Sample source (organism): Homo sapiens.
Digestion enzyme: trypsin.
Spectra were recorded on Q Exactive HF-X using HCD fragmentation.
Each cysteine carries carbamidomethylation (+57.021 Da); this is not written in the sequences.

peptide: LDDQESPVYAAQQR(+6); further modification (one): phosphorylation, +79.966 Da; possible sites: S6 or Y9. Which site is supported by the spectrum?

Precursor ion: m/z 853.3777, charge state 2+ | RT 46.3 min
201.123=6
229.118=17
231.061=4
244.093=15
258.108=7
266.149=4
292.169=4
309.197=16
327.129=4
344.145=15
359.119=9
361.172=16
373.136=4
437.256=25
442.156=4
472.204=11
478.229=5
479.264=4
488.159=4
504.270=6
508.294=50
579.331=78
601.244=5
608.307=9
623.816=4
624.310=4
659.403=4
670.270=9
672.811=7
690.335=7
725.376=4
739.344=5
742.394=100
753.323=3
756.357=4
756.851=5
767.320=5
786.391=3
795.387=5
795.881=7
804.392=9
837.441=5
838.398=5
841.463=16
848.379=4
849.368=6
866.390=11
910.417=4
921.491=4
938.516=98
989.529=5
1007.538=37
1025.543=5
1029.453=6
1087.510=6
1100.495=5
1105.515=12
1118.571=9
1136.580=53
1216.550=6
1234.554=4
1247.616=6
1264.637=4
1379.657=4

Site assignment: S6 (LDDQES(ph)PVYAAQQR(+6)). Fits S6, not Y9: y6 at 742.394, y7 at 841.463 and y8 at 938.516.

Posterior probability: 0.99
Fragment matches: 309.197 is y2 +QR(+6) | 437.256 is y3 +Q | 508.294 is y4 +A | 579.331 is y5 +A | 742.394 is y6 +Y | 841.463 is y7 +V | 938.516 is y8 +P | 1105.515 is y9 +S(ph) | 1234.554 is y10 +E | 229.118 is b2 +LD | 344.145 is b3 +D | 472.204 is b4 +Q | 601.244 is b5 +E | 292.169 is y2-NH3 | 921.491 is y8-NH3 | 1007.538 is y9-H3PO4 | 1087.510 is y9-H2O | 504.270 is y9-H3PO4(2+) | 1136.580 is y10-H3PO4 | 1216.550 is y10-H2O | 1264.637 is y11-H3PO4 | 672.811 is y11-H2O(2+) | 1379.657 is y12-H3PO4 | 690.335 is y12-H3PO4(2+) | 670.270 is b6-H3PO4 | 767.320 is b7-H3PO4 | 866.390 is b8-H3PO4 | 1029.453 is b9-H3PO4 | 1100.495 is b10-H3PO4 | 201.123 is a2 | 804.392 is prec-H3PO4(2+) | 231.061 is DD internal | 244.093 is DQ internal | 258.108 is QE internal | 359.119 is DDQ internal | 373.136 is DQE internal | 488.159 is DDQE internal